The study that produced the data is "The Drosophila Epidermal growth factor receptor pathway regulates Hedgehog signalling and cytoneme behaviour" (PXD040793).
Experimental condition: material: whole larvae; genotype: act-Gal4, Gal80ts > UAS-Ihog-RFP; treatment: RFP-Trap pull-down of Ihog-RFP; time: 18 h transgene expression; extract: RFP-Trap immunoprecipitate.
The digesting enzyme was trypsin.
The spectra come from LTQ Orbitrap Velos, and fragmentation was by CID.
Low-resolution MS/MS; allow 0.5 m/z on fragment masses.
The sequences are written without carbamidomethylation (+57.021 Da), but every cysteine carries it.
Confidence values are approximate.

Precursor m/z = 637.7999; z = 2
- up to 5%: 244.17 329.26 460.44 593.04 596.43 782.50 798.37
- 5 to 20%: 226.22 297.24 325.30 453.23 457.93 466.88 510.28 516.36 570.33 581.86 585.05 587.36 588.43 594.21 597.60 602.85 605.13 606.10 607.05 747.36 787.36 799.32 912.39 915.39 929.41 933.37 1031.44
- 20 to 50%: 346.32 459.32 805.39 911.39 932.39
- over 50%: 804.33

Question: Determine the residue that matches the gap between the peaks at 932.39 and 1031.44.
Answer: It works out to 99.05, which fits valine (V) (residue mass 99.07).

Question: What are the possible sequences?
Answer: ENVQGCQIGNR (confident, 99%)

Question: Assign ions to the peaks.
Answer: 226.22 -> b2-H2O, 244.17 -> b2, 325.30 -> b3-H2O, 329.26 -> y3-NH3, 346.32 -> y3, 453.23 -> b4-H2O, 459.32 -> y4, 460.44 -> y4 iso1, 466.88 -> y8(2+), 510.28 -> b5-H2O, 516.36 -> y9(2+), 570.33 -> y5-NH3, 587.36 -> y5, 588.43 -> y5 iso1, 747.36 -> y6, 787.36 -> y7-NH3, 798.37 -> b7-H2O, 799.32 -> b7-NH3, 804.33 -> y7, 805.39 -> y7 iso1, 911.39 -> b8-H2O, 915.39 -> y8-NH3, 929.41 -> b8, 932.39 -> y8, 933.37 -> y8 iso1, 1031.44 -> y9